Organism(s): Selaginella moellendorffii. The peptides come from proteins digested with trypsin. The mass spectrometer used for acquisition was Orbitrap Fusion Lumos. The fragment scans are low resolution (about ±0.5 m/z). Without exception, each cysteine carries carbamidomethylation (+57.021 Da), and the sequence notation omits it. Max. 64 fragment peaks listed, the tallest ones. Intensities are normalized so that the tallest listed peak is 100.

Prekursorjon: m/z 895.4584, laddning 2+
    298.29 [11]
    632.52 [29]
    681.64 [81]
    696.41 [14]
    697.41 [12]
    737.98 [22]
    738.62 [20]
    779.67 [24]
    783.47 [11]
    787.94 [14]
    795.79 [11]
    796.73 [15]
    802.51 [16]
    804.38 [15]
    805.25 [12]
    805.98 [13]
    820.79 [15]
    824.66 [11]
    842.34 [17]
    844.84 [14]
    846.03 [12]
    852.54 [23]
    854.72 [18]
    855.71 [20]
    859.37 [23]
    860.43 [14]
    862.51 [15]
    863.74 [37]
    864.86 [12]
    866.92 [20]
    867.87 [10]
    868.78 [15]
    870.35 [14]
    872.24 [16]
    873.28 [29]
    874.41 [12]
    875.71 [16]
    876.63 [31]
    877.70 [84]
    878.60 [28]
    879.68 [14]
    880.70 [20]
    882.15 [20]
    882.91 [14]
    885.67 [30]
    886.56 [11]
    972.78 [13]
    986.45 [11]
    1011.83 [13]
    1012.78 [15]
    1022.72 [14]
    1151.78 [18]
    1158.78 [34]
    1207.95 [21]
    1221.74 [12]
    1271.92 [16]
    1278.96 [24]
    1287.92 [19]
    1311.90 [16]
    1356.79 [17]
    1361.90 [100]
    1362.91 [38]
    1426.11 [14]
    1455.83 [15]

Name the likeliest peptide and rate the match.
TTILPLEQDM[Oxidation]PGIM[Oxidation]AK (confident, 99%)

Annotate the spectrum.
y6 = 632.52 | y12^2 = 681.64 | y7 = 779.67 | y8-H2O = 876.63 | b9 = 1011.83 | y9 = 1022.72 | y10 = 1151.78 | b10 = 1158.78 | y12 = 1361.90 | y12 isotope = 1362.91

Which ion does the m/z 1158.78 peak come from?
For m/z 1158.78, the assignment is b10: the first 10 residues (TTILPLEQDM), charge 1+.

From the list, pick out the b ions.
b9 and b10.

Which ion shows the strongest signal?
The ion y12 gives the peak at m/z 1361.90; it corresponds to the last 12 residues (PLEQDMPGIMAK), charge 1+.

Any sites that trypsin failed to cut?
No.